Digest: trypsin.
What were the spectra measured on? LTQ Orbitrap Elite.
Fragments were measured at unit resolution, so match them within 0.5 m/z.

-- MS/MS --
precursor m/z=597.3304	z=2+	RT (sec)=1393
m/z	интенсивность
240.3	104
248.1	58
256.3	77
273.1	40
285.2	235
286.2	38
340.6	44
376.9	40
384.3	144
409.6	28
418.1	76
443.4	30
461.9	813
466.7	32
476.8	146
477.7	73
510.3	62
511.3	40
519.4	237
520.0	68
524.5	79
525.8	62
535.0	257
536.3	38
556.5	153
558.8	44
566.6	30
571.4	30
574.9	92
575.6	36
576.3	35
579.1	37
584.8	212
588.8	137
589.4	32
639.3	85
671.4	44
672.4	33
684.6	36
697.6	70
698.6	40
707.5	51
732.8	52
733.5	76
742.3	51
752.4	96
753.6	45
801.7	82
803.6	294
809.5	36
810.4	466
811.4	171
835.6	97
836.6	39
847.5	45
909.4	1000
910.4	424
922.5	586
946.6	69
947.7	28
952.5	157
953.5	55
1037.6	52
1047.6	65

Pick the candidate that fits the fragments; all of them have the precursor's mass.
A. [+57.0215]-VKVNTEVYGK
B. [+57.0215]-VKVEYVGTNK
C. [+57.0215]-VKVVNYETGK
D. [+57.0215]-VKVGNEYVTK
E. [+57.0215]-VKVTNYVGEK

Option: D; peptide: [+57.0215]-VKVGNEYVTK. Matching the b and y ions to the spectrum gives 9 for A, 8 for B, 8 for C, 16 for D and 8 for E.

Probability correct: 0.85
Peak annotations:
y8: 909.4
y7: 810.4
y8 isotope: 910.4
y9^2: 519.4
b2: 285.2
y7 isotope: 811.4
b3: 384.3
y5: 639.3
b8: 946.6
b9: 1047.6
y4: 510.3
y2: 248.1
y9: 1037.6
b7: 847.5
b8 isotope: 947.7